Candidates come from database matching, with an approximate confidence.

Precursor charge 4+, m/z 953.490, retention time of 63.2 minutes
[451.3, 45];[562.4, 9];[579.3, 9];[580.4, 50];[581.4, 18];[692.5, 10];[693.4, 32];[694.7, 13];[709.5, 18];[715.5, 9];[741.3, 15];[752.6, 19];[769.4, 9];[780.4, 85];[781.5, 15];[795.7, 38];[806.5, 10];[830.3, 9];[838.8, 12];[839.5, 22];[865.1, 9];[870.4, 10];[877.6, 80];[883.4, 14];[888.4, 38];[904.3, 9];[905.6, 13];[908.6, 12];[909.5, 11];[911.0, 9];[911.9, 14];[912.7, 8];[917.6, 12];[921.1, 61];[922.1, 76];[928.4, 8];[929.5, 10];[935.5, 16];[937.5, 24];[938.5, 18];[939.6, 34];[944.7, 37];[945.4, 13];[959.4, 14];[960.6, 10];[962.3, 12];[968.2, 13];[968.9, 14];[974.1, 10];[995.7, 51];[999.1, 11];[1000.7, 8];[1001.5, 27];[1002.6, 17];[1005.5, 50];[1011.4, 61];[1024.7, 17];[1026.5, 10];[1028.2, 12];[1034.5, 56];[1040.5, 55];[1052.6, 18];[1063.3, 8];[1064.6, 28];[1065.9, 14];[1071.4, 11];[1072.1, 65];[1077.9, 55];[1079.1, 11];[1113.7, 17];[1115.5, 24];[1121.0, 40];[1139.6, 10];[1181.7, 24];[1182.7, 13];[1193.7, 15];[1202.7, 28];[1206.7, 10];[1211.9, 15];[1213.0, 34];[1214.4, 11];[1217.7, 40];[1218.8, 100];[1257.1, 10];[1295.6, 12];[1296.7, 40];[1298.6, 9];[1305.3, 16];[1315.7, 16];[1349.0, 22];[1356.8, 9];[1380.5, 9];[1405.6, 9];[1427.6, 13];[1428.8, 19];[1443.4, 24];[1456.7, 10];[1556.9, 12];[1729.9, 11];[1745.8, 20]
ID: [TMTpro]-TTSFFLNSPEK[TMTpro]EHQEMDEGSQSLEK[TMTpro] [0.99]
Molecular formula: C147[13C]21H263N35[15N]6O56S | Matched intensity: 44% | Cleavages seen: 17 of 24 | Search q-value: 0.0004 | Stretches of unproven order: T1-F5, P9-E10, K11-E12, Q14-E15
What each peak is: 780.4 (y4) | 877.6 (b17^3) | 1011.4 (b21^3) | 1040.5 (b22^3) | 1077.9 (b23^3) | 995.7 (b12^2 or y6) | 580.4 (y2) | 451.3 (y1) | 1121.0 (b24^3) | 1296.7 (y9) | 888.4 (b5) | 939.6 (b19^3) | 693.4 (y3) | 1064.6 (b13^2) | 1202.7 (b8) | 1001.5 (b6) | 1115.5 (b7) | 1443.4 (b20-H2O^2) | 1181.7 (y8) | 1428.8 (b10) | 1052.6 (y7) | 581.4 (y2 13C) | 1002.6 (b6 13C) | 1305.3 (y17^2) | 1315.7 (b17^2) | 781.5 (y4 13C) | 911.9 (y13^2) | 1427.6 (y10) | 1182.7 (y8 13C) | 908.6 (y5) | 1380.5 (b18^2)

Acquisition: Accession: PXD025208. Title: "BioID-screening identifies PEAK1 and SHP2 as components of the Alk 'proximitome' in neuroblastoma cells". The material is from Homo sapiens. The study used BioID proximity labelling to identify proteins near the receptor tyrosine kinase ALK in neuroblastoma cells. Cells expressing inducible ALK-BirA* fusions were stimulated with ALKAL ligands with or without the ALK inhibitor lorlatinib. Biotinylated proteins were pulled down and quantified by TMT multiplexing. Experimental condition: strain: neuroblastoma cell line expressing inducible ALK-BirA*; material: cells; extract: streptavidin pull-down of biotinylated proteins. The digest was prepared with trypsin. For these measurements the instrument was Orbitrap Fusion Lumos and fragmentation was done by CID. Fragment m/z values are accurate only to about 0.5.